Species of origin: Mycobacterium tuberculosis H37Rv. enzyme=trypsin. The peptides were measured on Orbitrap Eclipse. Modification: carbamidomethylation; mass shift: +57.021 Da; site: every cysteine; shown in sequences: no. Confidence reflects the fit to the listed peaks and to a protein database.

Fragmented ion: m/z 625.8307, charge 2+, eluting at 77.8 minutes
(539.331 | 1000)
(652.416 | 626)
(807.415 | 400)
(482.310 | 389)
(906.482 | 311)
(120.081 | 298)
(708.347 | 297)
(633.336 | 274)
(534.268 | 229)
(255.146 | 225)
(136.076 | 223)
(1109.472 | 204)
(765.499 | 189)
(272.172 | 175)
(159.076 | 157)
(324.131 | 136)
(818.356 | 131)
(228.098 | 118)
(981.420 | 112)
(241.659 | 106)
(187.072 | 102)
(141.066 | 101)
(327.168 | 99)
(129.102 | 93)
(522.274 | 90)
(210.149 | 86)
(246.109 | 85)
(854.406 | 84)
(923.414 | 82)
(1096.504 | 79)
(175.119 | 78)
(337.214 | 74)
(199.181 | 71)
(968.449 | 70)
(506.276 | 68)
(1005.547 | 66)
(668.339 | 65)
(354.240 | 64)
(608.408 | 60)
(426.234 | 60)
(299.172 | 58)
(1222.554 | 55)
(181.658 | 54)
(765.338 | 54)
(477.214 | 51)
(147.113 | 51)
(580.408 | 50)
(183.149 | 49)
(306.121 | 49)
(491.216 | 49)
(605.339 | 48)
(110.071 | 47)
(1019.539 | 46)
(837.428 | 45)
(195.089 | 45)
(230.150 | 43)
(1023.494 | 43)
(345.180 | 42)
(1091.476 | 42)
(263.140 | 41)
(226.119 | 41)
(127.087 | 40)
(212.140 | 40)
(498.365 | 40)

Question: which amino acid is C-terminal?
Arginine, i.e. R.

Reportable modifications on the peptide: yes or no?
The answer is no.

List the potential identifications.
TGSVVVWYSPR
How sure: 0.99

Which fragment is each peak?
{"y1+": 175.119, "y2+": 272.172, "y5+": 708.347, "y6+": 807.415, "y7+": 906.482, "y8+": 1005.547, "b2+": 159.076, "b3+": 246.109, "b4+": 345.180, "y2-NH3+": 255.146, "b2-H2O+": 141.066, "b3-H2O+": 228.098, "b4-H2O+": 327.168, "b5-H2O+": 426.234, "imm(Y)": 136.076}
Likely interfering peptide: HGEPIVFGANGEYCVVK/3 at m/z 625.97, with y1+ 147.113, b2+ 195.089, b3+ 324.131, b5+ 534.268, b6+ 633.336, y5+ 668.339, b8+ 837.428, y7+ 854.406, y8+ 968.449, y10+ 1096.504